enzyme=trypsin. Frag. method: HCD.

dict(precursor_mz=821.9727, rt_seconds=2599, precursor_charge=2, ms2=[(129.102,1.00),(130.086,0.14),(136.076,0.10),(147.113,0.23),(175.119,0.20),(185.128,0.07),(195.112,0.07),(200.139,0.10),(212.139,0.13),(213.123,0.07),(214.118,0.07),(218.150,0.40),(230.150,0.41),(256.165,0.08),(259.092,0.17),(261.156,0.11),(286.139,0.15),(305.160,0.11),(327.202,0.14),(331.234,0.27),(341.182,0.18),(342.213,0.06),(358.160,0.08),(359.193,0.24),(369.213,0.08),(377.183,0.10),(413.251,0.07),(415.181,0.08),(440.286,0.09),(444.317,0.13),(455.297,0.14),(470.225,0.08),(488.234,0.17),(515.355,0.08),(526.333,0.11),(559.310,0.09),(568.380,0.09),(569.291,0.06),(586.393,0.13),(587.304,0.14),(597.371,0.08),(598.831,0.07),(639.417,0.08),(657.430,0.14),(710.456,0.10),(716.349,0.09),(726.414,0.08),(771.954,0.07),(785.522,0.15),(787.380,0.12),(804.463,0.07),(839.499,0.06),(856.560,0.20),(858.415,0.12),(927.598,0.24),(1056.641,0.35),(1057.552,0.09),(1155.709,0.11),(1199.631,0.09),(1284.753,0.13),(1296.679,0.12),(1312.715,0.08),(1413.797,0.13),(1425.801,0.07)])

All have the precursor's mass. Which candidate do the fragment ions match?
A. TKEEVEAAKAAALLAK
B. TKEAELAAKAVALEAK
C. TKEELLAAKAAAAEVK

Best fit: A

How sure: near certain, 99%
Ion assignments: [(129.10, "y1-H2O"), (130.09, "y1-NH3"), (147.11, "y1"), (185.13, "int AL"), (200.14, "y2-H2O"), (212.14, "b2-H2O"), (213.12, "b2-NH3"), (214.12, "int AAA"), (218.15, "y2"), (230.15, "b2"), (256.17, "int AAL"), (259.09, "int EE"), (327.20, "int AAAL"), (331.23, "y3"), (341.18, "b3-H2O"), (342.21, "int AAKA"), (358.16, "int EEV"), (359.19, "b3"), (444.32, "y4"), (470.23, "b4-H2O"), (488.23, "b4"), (515.36, "y5"), (559.31, "a5"), (569.29, "b5-H2O"), (586.39, "y6"), (587.30, "b5"), (657.43, "y7"), (716.35, "b6"), (785.52, "y8"), (787.38, "b7"), (856.56, "y9"), (858.42, "b8"), (927.60, "y10"), (1056.64, "y11"), (1057.55, "b10"), (1155.71, "y12"), (1199.63, "b12"), (1284.75, "y13"), (1312.72, "b13"), (1413.80, "y14"), (1425.80, "b14")]